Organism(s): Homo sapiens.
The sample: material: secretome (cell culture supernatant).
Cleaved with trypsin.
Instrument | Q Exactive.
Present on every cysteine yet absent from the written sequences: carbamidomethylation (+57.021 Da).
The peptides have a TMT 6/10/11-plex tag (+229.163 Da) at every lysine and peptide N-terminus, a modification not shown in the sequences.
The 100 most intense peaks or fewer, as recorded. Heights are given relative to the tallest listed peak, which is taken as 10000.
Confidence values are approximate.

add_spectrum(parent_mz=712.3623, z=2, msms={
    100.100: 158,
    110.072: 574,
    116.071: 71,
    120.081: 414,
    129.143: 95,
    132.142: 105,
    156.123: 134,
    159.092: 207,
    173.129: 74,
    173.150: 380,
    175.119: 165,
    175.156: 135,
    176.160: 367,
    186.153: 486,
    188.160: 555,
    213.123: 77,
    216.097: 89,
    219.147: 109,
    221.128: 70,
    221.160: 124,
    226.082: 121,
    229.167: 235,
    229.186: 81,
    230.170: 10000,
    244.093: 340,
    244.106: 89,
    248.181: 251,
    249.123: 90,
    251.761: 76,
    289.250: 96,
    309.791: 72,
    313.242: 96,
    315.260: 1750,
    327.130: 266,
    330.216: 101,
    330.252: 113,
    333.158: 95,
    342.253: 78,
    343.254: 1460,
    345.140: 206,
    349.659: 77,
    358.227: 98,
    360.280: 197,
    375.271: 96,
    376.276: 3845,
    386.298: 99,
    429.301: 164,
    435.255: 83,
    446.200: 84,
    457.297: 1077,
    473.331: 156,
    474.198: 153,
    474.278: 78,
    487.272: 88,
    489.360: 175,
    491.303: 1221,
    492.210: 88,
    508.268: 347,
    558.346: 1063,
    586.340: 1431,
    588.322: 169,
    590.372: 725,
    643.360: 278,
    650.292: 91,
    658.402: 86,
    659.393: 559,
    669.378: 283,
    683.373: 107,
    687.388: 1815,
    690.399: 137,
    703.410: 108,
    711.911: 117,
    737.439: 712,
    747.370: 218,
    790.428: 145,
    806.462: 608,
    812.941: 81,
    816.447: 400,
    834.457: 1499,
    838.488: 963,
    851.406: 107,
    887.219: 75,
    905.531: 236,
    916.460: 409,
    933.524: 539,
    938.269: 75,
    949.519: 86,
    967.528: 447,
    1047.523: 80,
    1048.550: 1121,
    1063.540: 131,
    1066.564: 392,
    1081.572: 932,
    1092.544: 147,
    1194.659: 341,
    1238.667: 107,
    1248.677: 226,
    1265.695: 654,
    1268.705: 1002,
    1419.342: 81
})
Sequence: QETVNDFWR
Match confidence: 90%
PTMs: only the fixed ones; Explained intensity: 32%; Backbone bonds with an ion: 7 of 8; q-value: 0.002; Source protein: Receptor-type tyrosine-protein phosphatase epsilon (PTPRE, P23469); Species: Homo sapiens; Neutral mass: 1422.710 Da; Order taken from the database: N5-D6
Peak assignments:
175.119,y1
508.268,y3
358.227,b1
487.272,b2
588.322,b3
687.388,b4
916.460,b6
1063.540,b7
669.378,b4-H2O
659.393,a4
120.081,immonium F
159.092,immonium W
230.170,intact tag
129.143,reporter